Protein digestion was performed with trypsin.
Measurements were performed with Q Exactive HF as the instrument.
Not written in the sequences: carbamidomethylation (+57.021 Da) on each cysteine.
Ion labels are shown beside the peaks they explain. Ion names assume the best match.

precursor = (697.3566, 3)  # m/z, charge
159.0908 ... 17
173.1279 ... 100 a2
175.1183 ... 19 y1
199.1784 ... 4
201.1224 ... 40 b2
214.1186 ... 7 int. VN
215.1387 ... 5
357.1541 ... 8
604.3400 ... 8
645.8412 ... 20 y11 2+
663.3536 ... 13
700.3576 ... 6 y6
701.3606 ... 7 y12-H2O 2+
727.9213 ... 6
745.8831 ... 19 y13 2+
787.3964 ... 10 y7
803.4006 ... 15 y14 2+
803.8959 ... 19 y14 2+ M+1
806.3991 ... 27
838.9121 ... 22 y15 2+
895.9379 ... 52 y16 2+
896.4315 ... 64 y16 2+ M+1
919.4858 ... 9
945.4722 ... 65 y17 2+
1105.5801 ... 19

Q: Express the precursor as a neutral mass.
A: That works out to 2089.048 Da: (m/z − 1.00728) × 3.

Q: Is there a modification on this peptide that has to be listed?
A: Nope.

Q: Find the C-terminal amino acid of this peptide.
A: The residue is arginine (R).

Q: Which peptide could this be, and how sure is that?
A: SIVNADAEARYLSPGELER, 0.99

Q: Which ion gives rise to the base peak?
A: You are looking at a2 at m/z 173.1279, which corresponds to the first 2 residues (SI), charge 1+, minus CO.

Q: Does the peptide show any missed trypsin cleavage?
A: Cleavage did not occur after R10; the total is 1.